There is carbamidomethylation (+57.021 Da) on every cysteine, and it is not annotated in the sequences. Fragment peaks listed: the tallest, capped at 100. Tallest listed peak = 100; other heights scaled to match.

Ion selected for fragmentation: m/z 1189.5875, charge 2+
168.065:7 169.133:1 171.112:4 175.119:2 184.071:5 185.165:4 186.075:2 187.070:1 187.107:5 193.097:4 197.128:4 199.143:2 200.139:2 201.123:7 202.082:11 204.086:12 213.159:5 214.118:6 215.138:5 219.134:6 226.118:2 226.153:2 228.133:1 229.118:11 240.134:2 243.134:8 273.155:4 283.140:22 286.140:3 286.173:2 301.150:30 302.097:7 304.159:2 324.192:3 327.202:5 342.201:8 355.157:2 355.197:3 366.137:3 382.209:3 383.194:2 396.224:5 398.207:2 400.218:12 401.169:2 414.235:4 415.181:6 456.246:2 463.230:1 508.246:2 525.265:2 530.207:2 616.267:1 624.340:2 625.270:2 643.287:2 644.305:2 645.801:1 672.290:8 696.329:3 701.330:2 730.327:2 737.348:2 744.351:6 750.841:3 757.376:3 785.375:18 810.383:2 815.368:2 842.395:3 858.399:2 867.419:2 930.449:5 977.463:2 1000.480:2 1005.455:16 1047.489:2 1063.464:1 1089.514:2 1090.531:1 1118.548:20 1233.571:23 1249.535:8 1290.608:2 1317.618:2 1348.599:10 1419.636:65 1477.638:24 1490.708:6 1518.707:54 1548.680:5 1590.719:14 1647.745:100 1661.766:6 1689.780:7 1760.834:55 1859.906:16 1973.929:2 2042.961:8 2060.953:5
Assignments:
mz,ion
219.13,y2
171.11,b2
672.29,b6
785.38,b7
842.40,b8
1005.46,b9
1118.55,b10
1233.57,b11
1290.61,b12
645.80,b12++
1419.64,b13
1518.71,b14
1647.75,b15
1760.83,b16
1859.91,b17
930.45,b17++
1973.93,b18
2060.95,b19
201.12,y2-H2O
750.84,b14-H2O++
815.37,b15-H2O++
2042.96,b19-H2O
757.38,a7
977.46,a9
1490.71,a14
184.07,int NS-H2O
185.17,int LV-CO
187.07,int GE
187.11,int SV
199.14,int VV
202.08,int NS
213.16,int LV
214.12,int VN
215.14,int EL-CO
229.12,int LD
243.13,int EL
283.14,int VNS-H2O
286.14,int LDG
286.17,int SVV
301.15,int VNS
302.10,int DGE
324.19,int VEL-H2O
327.20,int LVN
342.20,int VEL
400.22,int VNSV
401.17,int DGEV
414.24,int LVNS
415.18,int LDGE
456.25,int ELVN
First choice: AVCGFHLGYLDGEVELVNSVVT (confident)
Mods: only the fixed ones; Molecular formula: C106H164N26O34S; Bonds covered: 16 of 21; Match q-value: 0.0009; Source protein: Synaptic vesicle membrane protein VAT-1 homolog (Vat1, Q62465); Organism: Mus musculus; Measured neutral mass: 2377.160 Da; Specificity: one end was not made by the enzyme

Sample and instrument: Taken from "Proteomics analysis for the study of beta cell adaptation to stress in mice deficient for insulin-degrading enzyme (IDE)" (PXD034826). Sample source (organism): Mus musculus. Sample details: strain: NOD; material: pancreatic islets. The sample was digested using trypsin. MS instrument: timsTOF. Multiply charged fragments may be listed at their singly charged m/z, since the data were charge-deconvoluted.